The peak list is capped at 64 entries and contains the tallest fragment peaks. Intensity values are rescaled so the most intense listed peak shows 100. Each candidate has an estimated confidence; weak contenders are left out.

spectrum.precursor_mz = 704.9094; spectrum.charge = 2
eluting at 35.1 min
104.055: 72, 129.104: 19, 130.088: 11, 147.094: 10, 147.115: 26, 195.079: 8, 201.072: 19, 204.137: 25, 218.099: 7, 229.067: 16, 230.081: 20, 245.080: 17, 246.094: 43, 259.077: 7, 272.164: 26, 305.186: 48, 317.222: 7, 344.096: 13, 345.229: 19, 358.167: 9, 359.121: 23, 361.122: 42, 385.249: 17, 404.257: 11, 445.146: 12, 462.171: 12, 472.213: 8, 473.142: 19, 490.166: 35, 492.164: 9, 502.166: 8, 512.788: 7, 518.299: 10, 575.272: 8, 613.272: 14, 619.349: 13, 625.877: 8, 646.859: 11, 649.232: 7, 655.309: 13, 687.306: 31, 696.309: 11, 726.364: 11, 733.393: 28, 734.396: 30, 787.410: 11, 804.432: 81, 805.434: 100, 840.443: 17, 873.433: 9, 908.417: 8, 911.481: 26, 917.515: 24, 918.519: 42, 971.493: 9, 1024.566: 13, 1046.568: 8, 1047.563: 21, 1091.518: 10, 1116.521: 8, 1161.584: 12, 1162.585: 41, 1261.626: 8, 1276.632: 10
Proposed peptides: {"SALLIAHKDDIGR": "90%"}
PTMs: none; Chemical formula: C61H105N19O19; Calculated monoisotopic mass: 1407.7834 Da; Mass error: +14.8 ppm; Species: Carnobacterium maltaromaticum; Order taken from the database: S1-A2, H7-D10, I11-R13
Peak assignments: y_8 911.481 | b_3 272.164 | b_10-NH3 1047.563 | y_3 345.229 | b_4 385.249 | y_7 840.443 | y_9 1024.566 | b_10-H2O 1046.568 | y_11^2 625.877 | y_9^2 512.788
Likely interfering peptide: MNDEIANTNVTGK/2 at m/z 703.84, with y_1 147.115 | y_2 204.137 | b_2 246.094 | y_3 305.186 | b_3 361.122 | y_4 404.257 | b_4 490.166 | y_5 518.299 | y_6 619.349 | y_7 733.393 | y_8 804.432 | y_9 917.515 | y_11 1161.584

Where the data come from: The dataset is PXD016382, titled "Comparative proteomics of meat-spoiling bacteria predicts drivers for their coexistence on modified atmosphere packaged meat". The sample: material: bacterial cells; medium: meat simulation medium; time: exponential growth phase. Enzymatic digestion was performed using trypsin. Spectra were acquired by HCD fragmentation; the instrument was Q Exactive HF-X.